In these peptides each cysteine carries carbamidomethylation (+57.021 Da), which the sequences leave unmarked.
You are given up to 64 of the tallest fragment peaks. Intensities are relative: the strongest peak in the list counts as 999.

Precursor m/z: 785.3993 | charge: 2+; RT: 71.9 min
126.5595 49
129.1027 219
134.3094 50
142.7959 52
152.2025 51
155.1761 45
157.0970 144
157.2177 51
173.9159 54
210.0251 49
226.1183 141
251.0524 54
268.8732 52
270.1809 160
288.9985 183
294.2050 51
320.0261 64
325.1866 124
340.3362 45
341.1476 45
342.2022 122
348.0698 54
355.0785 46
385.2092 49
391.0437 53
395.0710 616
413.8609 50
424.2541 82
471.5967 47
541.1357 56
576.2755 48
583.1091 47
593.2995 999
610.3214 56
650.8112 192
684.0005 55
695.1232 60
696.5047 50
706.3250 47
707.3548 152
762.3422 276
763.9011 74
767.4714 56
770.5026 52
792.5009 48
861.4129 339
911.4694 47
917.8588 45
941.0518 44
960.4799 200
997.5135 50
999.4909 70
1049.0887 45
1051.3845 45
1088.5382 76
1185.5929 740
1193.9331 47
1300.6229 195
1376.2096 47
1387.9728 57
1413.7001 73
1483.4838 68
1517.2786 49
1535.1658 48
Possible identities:
1. (carb)-ILDPQVVGEEHYK, 80%
Fragment matches:
126.5595 49 none
129.1027 219 a1+
134.3094 50 none
142.7959 52 none
152.2025 51 none
155.1761 45 none
157.0970 144 b1+
157.2177 51 none
173.9159 54 none
210.0251 49 none
226.1183 141 int. PQ
251.0524 54 none
268.8732 52 none
270.1809 160 b2+
288.9985 183 none
294.2050 51 none
320.0261 64 none
325.1866 124 int. PQV
340.3362 45 none
341.1476 45 int. DPQ
342.2022 122 none
348.0698 54 none
355.0785 46 none
385.2092 49 b3+
391.0437 53 none
395.0710 616 none
413.8609 50 none
424.2541 82 int. PQVV
471.5967 47 none
541.1357 56 none
576.2755 48 y4+
583.1091 47 none
593.2995 999 y10++
610.3214 56 b5+
650.8112 192 y11++
684.0005 55 none
695.1232 60 none
696.5047 50 none
706.3250 47 none
707.3548 152 y12++
762.3422 276 y6+
763.9011 74 none
767.4714 56 none
770.5026 52 none
792.5009 48 none
861.4129 339 y7+
911.4694 47 none
917.8588 45 none
941.0518 44 none
960.4799 200 y8+
997.5135 50 none
999.4909 70 none
1049.0887 45 none
1051.3845 45 none
1088.5382 76 y9+
1185.5929 740 y10+
1193.9331 47 none
1300.6229 195 y11+
1376.2096 47 none
1387.9728 57 none
1413.7001 73 y12+
1483.4838 68 none
1517.2786 49 none
1535.1658 48 none

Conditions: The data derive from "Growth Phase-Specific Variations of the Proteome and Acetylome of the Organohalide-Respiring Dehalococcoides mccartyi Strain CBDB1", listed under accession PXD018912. Taxonomy: Dehalococcoides mccartyi CBDB1. The study examines how the proteome and the lysine acetylome of the organohalide-respiring bacterium Dehalococcoides mccartyi strain CBDB1 change across growth phases when it grows on 1,2,3-trichlorobenzene. Triplicate cultures were harvested in exponential and stationary phase. A second experiment also covered the inoculum and a control culture without electron acceptor, alongside transcript quantification of reductive dehalogenase genes. Sample details: strain: CBDB1; material: cells; medium: carbonate-buffered synthetic medium with acetate, hydrogen and 1,2,3-trichlorobenzene. Peptides were produced with trypsin as the protease.